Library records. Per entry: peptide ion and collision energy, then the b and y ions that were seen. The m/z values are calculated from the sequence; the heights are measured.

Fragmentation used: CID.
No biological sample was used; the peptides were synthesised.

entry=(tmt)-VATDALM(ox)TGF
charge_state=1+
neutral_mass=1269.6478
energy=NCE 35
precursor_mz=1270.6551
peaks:
(400.276 6.0) b2+
(501.323 8.0) b3+
(616.350 100.0) b4+
(687.387 51.0) b5+
(800.472 93.0) b6+
(871.387 1.0) y8+
(942.424 5.0) y9+
(947.507 49.0) b7+
(1048.555 37.0) b8+
(1105.576 27.0) b9+

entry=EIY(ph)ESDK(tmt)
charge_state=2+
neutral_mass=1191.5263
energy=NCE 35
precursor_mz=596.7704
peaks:
(243.134 1.0) b2+
(376.276 43.0) y1+
(475.707 22.0) y5++
(486.164 3.0) b3+
(491.303 50.0) y2+
(532.249 2.0) y6++
(578.335 100.0) y3+
(615.206 2.0) b4+
(702.238 1.0) b5+
(707.377 19.0) y4+
(817.265 2.0) b6+
(950.407 9.0) y5+

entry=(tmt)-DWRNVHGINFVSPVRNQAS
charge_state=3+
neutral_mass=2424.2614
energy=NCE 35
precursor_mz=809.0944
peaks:
(344.192 6.0) b3++
(345.197 26.0) b1+
(401.214 5.0) b4++
(450.748 3.0) b5++
(519.278 18.0) b6++
(531.276 6.0) b2+
(547.788 21.0) b7++
(552.793 1.0) y10++
(575.290 3.0) y5+
(604.330 27.0) b8++
(661.352 50.0) b9++
(666.357 3.0) y12++
(674.358 4.0) y6+
(694.868 5.0) y13++
(734.886 38.0) b10++
(763.397 10.0) y14++
(771.411 33.0) y7+
(784.420 50.0) b11++
(801.421 1.0) b4+
(812.931 1.0) y15++
(827.936 11.0) b12++
(858.443 51.0) y8+
(876.463 3.0) b13++
(900.489 6.0) b5+
(925.997 9.0) b14++
(948.003 2.0) y17++
(957.511 25.0) y9+
(1004.047 4.0) b15++
(1037.548 7.0) b6+
(1041.043 100.0) y18++
(1061.069 2.0) b16++
(1094.569 2.0) b7+
(1104.580 19.0) y10+
(1125.098 5.0) b17++
(1160.617 1.0) b18++
(1207.653 1.0) b8+
(1218.623 19.0) y11+
(1321.696 1.0) b9+
(1331.707 4.0) y12+
(1388.728 11.0) y13+
(1525.787 2.0) y14+

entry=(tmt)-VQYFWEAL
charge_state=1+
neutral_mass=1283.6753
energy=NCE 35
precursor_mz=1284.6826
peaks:
(457.297 13.0) b2+
(620.361 21.0) b3+
(767.429 41.0) b4+
(953.508 40.0) b5+
(956.451 1.0) y7+
(1082.551 100.0) b6+
(1153.588 80.0) b7+

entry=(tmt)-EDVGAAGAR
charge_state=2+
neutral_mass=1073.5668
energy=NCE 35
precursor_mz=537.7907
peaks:
(175.119 24.1) y1+
(246.156 7.4) y2+
(251.640 5.6) y6++
(301.174 16.7) y7++
(303.178 5.6) y3+
(359.213 9.3) b1+
(374.215 53.7) y4+
(445.252 3.7) y5+
(474.240 100.0) b2+
(502.273 88.9) y6+
(573.308 33.3) b3+
(601.342 72.2) y7+
(630.330 7.4) b4+
(701.367 20.4) b5+
(716.369 18.5) y8+
(772.404 22.2) b6+
(829.425 14.8) b7+
(900.462 64.8) b8+